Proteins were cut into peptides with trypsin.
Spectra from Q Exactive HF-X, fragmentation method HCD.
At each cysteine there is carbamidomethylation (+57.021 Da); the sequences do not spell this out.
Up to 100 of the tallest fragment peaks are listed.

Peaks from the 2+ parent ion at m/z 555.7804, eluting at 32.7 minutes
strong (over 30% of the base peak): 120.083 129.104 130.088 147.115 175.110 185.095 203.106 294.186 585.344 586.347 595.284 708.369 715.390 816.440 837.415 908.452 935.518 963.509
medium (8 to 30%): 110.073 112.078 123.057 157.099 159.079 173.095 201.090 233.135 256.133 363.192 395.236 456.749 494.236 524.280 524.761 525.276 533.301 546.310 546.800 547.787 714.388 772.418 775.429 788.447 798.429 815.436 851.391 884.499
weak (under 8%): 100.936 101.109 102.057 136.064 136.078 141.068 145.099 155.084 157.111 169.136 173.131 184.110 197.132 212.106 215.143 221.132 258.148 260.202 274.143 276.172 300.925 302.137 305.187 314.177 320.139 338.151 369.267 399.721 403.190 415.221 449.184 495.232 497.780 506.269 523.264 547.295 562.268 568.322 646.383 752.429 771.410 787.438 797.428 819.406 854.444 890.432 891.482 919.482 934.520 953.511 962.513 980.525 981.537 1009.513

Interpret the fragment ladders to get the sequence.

The precursor appears at m/z 555.7804 with charge 2+; its neutral mass is 1109.546 Da.

y series, reading in from the C-terminus, initial value water plus a proton (19.018):
y1 147.115: +128.097 = K
y3 363.192: +216.077 = perhaps D + T, or E + S (order unknown)
y4 494.236: +131.044 = M
y5 595.284: +101.048 = T
y6 708.369: +113.085 = L/I
y7 837.415: +129.046 = E
y8 908.452: +71.037 = A
From: last y ion; to: whole peptide (MH+); difference: 202.10 = a mass that would fit T + T

We read the b series from the N-terminus, starting from a proton (1.007):
b2 203.106: +202.099 = a mass that would fit T + T
b3 274.143: +71.037 = A
b4 403.190: +129.047 = E

Combined: (202.099 Da)AELTM(216.077 Da)K. These steps give only the mass of each gap. Any L could be I.

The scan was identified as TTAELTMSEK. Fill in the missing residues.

Gap 202.099 -> TT (202.095)
Gap 216.077 -> SE (216.075)
The peptide's calculated mass is 1109.527 Da.

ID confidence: 99%
Explained peaks:
130.09: y1-NH3+
908.45: y8+
147.12: y1+
129.10: y1-H2O+
175.11: a2+
203.11: b2+
185.10: b2-H2O+
708.37: y6+
837.42: y7+
595.28: y5+
363.19: y3+
256.13: b3-H2O+
494.24: y4+
819.41: y7-H2O+
102.06: imm E
258.15: y2-H2O+
403.19: b4+
302.14: int(TAE)
101.11: imm K
274.14: b3+
314.18: int(AEL)